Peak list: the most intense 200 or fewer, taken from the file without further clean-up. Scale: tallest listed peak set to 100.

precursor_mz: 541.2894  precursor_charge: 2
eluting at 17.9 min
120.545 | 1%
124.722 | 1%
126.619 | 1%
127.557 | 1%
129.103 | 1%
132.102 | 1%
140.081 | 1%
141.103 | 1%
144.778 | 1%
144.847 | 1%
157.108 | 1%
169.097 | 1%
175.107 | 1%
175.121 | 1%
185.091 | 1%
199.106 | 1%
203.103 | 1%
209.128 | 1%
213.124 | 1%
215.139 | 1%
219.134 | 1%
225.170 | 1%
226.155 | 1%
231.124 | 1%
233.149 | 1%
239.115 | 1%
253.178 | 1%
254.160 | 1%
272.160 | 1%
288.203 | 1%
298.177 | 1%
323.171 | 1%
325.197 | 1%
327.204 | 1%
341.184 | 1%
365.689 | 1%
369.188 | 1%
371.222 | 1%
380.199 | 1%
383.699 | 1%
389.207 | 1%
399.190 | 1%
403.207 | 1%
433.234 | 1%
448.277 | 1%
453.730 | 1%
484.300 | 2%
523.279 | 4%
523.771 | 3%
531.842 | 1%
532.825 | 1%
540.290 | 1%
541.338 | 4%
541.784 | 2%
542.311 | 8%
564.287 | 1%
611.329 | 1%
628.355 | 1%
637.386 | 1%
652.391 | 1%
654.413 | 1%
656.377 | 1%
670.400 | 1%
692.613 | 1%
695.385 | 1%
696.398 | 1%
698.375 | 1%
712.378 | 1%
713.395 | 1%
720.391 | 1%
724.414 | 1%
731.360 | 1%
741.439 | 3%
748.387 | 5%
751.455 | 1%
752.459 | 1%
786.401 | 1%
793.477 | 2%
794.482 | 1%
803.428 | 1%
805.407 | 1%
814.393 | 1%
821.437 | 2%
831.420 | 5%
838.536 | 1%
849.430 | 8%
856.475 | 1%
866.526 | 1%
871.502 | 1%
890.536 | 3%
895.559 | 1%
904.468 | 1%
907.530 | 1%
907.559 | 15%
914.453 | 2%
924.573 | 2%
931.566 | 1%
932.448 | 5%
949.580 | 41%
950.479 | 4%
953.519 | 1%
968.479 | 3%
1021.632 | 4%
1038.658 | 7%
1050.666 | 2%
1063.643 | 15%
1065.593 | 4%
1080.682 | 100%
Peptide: RPDKNHTTI [0.90]
Modifications: none; Precursor mass error: -3.1 ppm; Cleavages seen: 6 of 8; Protein match: E3 ubiquitin-protein ligase RFWD3 (RFWD3, Q6PCD5); Location: 655-663; Taxon: Homo sapiens; Order taken from the database: R1-P2, K4-N5
Labelled peaks: 849.430 = b7, 831.420 = b7-H2O, 748.387 = b6, 950.479 = b8, 821.437 = a7, 369.188 = b3, 720.391 = a6, 254.160 = b2, 611.329 = b5, 215.139 = y2-H2O, 233.149 = y2, 713.395 = y6, 731.360 = b6-NH3, 695.385 = y6-H2O, 365.689 = b6-H2O 2+, 132.102 = y1

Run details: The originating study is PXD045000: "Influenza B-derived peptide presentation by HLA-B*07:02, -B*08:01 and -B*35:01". Taxonomy: Homo sapiens. Experimental condition: strain: C1R.B*07:02; material: B-lymphoblastoid cells; genotype: transfected with HLA-B*07:02; treatment: uninfected; extract: HLA class I peptides immunopurified with W6/32 antibody; fraction: pool 5. The analysis was done without digesting the sample with a protease. Source instrument: Q Exactive.